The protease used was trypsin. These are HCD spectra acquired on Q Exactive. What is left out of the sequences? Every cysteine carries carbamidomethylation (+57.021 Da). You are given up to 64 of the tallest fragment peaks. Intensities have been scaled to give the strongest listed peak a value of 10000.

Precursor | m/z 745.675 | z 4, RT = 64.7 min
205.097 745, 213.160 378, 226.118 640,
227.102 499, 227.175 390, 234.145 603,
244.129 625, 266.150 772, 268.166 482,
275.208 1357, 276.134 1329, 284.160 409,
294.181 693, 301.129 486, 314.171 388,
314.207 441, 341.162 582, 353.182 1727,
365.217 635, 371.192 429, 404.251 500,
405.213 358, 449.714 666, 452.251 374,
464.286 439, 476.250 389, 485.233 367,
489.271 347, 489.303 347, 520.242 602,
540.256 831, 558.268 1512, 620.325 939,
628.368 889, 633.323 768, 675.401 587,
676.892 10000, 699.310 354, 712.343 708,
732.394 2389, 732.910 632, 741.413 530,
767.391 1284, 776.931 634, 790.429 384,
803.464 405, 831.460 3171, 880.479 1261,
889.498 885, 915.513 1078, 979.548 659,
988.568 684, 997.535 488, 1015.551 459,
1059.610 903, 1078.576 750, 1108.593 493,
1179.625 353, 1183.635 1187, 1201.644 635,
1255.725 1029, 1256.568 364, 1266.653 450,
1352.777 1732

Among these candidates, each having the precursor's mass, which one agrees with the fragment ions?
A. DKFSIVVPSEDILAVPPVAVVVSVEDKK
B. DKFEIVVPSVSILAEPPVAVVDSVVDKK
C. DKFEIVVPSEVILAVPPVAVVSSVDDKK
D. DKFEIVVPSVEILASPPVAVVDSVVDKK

B

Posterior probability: 99%
Marked peaks: 213.160 is int(IV), 226.118 is b2-H2O, 227.102 is b2-NH3, 227.175 is int(IL), 244.129 is b2, 266.150 is int(VPS-H2O), 268.166 is int(PVA), 275.208 is y2, 284.160 is int(VPS), 294.181 is int(PPV), 314.171 is int(LAE), 314.207 is int(SIL), 365.217 is int(PPVA), 371.192 is int(PSVS), 405.213 is int(KFE), 464.286 is int(PPVAV), 489.271 is int(FEIV), 489.303 is y4, 520.242 is b4, 628.368 is y12++, 633.323 is b5, 675.401 is y6, 676.892 is y13++, 732.394 is b6, 741.413 is y14++, 776.931 is y15++, 790.429 is y7, 803.464 is a7, 831.460 is b7, 889.498 is y8, 988.568 is y9, 997.535 is b9-H2O, 1015.551 is b9, 1059.610 is y10, 1183.635 is b11-H2O, 1201.644 is b11, 1255.725 is y12, 1352.777 is y13